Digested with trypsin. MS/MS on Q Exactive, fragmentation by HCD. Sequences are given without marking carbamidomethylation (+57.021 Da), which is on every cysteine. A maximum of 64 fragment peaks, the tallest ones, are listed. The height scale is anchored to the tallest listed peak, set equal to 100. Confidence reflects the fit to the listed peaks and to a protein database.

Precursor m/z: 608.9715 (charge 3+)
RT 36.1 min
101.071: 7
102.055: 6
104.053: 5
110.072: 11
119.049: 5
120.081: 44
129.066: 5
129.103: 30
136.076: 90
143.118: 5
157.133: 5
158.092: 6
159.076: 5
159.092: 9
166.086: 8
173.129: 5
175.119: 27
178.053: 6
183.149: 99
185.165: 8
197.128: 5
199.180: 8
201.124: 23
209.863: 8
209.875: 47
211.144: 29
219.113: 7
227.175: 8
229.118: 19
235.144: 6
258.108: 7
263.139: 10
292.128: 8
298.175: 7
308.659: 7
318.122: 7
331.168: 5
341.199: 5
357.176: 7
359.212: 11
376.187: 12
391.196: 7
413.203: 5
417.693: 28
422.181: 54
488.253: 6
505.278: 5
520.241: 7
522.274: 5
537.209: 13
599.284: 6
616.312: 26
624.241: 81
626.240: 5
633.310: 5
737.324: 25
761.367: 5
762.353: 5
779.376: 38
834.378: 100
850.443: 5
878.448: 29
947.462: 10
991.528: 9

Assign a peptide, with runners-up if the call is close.
1. KMVEQYVLPISDSCR - 99%

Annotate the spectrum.
834.38 y7
183.15 internal LP-CO
136.08 imm. Y
624.24 y5
422.18 y3
779.38 b6
878.45 b7
211.14 internal LP
417.69 y7^2
175.12 y1
616.31 b5
737.32 y6
201.12 internal IS
229.12 internal VE
537.21 y4
359.21 b3
263.14 internal YV
947.46 y8
991.53 b8
292.13 internal QY
101.07 imm. Q
520.24 internal VEQY
308.66 b5^2
258.11 internal EQ
318.12 y2-NH3
391.20 internal QYV
298.18 internal PIS
357.18 internal VEQ
599.28 b5-NH3
488.25 b4
102.06 imm. E
158.09 y1-NH3
235.14 internal YV-CO
104.05 imm. M
341.20 b3-H2O
761.37 b6-H2O
413.20 internal PISD
762.35 b6-NH3
173.13 internal IS-CO

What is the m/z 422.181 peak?
The ion observed at m/z 422.181 is y3. It represents the last 3 residues (SCR), charge 1+.